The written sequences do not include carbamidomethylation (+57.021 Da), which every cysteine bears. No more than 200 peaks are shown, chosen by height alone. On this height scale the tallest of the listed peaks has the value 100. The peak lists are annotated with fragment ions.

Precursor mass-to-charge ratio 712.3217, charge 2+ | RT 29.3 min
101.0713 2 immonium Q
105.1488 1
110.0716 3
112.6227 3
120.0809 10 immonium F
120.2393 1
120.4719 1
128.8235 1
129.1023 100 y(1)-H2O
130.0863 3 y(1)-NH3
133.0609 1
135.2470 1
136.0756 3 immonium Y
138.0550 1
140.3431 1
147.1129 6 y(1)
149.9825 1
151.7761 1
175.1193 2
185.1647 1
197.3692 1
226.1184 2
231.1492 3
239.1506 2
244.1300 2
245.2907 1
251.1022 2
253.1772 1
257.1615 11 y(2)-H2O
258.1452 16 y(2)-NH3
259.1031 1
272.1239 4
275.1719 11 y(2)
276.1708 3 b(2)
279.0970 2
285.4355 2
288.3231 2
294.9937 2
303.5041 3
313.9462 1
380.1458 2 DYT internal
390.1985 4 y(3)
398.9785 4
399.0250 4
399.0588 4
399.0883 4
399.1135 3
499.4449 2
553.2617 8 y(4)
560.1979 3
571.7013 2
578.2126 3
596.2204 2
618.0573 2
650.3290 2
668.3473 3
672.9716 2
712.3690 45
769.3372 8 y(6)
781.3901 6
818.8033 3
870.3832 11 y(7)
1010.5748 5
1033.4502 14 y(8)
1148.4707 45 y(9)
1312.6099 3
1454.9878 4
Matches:
  FKDYTSEYDQK (prob. 99%)
PTMs: none | Calculated mass: 1422.6303 Da | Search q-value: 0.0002 | Precursor neutral mass: 1422.629 Da | Order not fixed by the main ion series: F1-K2, S6-E7

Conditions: The sample was prepared from Schistosoma mansoni. Experimental condition: material: esophageal fragment; time: adult, 45 days after mouse infection. Digestion: trypsin.